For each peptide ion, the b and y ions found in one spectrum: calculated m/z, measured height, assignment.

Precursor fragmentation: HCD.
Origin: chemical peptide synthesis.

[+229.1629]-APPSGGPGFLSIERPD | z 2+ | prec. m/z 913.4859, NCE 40
231.0975	57	y2
301.2073	100	b1
387.1987	26	y3
398.2601	13	b2
516.2413	6	y4
565.7957	5	y10++
629.3253	7	y5
639.3663	6	b5
696.3878	17	b6
714.8595	11	y14++
716.3574	24	y6
763.3859	35	y15++
829.4414	16	y7
850.4620	12	b8
976.5098	8	y8
997.5305	9	b9
1033.5312	14	y9
1130.5841	18	y10
1187.6055	10	y11
1244.6270	23	y12
1331.6591	32	y13
1428.7118	27	y14
1525.7645	29	y15

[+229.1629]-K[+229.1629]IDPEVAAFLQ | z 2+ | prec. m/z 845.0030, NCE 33
147.0764	11	y1
260.1605	11	y2
407.2289	2	y3
521.3209	9	b5++
570.8551	15	b6++
587.4281	2	b1
606.3737	42	b7++
641.8922	100	b8++
700.5121	2	b2
715.4264	33	b9++
771.9684	5	b10++
815.5391	16	b3
1041.6345	2	b5
1140.7029	3	b6
1211.7400	3	b7
1282.7771	5	b8
1429.8456	2	b9

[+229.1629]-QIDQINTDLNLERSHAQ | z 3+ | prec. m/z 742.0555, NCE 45
147.0764	13	y1
218.1135	7	y2
355.1725	7	y3
358.2288	62	b1
442.2045	5	y4
471.3128	28	b2
586.3398	100	b3
598.3056	6	y5
714.3984	68	b4
727.3482	4	y6
827.4824	9	b5
840.4323	7	y7
941.5254	4	b6
954.4752	6	y8
1067.5592	6	y9
1157.6000	3	b8
1182.5862	2	y10
1283.6339	2	y11

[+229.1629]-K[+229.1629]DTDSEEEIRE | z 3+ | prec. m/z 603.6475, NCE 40
148.0604	5	y1
294.2177	9	b1++
304.1616	8	y2
351.7312	100	b2++
402.2550	9	b3++
417.2456	83	y3
459.7685	100	b4++
503.2845	16	b5++
546.2882	17	y4
567.8058	54	b6++
587.4281	1	b1
632.3271	83	b7++
675.3308	19	y5
696.8484	97	b8++
702.4550	2	b2
753.3904	13	b9++
804.3734	7	y6
891.4054	41	y7
918.5297	2	b4
1006.4324	5	y8
1107.4800	17	y9
1222.5070	5	y10

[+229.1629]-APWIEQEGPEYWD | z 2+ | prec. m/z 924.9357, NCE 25
301.2073	33	b1
320.1241	53	y2
483.1874	16	y3
584.3394	20	b3
697.4235	57	b4
709.2828	19	y5
766.3043	25	y6
826.4661	52	b5
895.3469	8	y7
954.5247	47	b6
1083.5673	100	b7
1140.5887	86	b8
1366.6841	62	b10
1529.7474	57	b11

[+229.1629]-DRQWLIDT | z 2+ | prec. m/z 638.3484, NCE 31
120.0655	4	y1
235.0925	6	y2
345.1971	6	b1
408.2217	10	b4++
464.7637	29	b5++
501.2982	4	b2
521.3058	25	b6++
578.8193	100	b7++
815.4362	4	b4
928.5202	9	b5
931.4996	6	y7
1041.6042	3	b6
1156.6312	2	b7